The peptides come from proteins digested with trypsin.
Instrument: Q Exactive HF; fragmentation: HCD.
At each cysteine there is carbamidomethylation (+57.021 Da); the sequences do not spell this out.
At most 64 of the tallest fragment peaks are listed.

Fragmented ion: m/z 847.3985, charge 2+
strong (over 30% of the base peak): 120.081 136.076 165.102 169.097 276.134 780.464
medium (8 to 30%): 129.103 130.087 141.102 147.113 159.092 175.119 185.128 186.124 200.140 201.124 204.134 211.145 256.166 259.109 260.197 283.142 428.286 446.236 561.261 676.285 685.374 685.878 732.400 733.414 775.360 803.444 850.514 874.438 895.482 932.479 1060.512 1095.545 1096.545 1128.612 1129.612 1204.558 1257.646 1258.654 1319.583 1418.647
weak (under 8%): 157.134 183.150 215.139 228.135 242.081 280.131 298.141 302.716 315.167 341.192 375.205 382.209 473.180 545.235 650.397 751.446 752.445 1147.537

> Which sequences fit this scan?
FQVDGSWVVDDNQGK
Estimated confidence: 99%

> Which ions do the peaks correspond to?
{"immonium F": 120.081, "y1-H2O": 129.103, "y1-NH3": 130.087, "y1": 147.113, "immonium W": 159.092, "y2-H2O": 186.124, "y2": 204.134, "b2-NH3": 259.109, "b2": 276.134, "y3-NH3": 315.167, "b3": 375.205, "y4": 446.236, "y5": 561.261, "y6": 676.285, "y7": 775.360, "y8": 874.438, "y9": 1060.512, "y10": 1147.537, "y11": 1204.558, "y12": 1319.583, "y13": 1418.647}

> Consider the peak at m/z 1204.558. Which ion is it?
The peak at m/z 1204.558 is y11: the last 11 residues (GSWVVDDNQGK), charge 1+.

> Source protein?
Association with the SNF1 complex (ASC) domain-containing protein (aakb-2, Q9NAH7, Caenorhabditis elegans), residues 115 to 129.

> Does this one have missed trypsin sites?
Missed cleavages: none.

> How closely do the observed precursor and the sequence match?
Computed m/z 847.3945, giving +4.8 ppm error.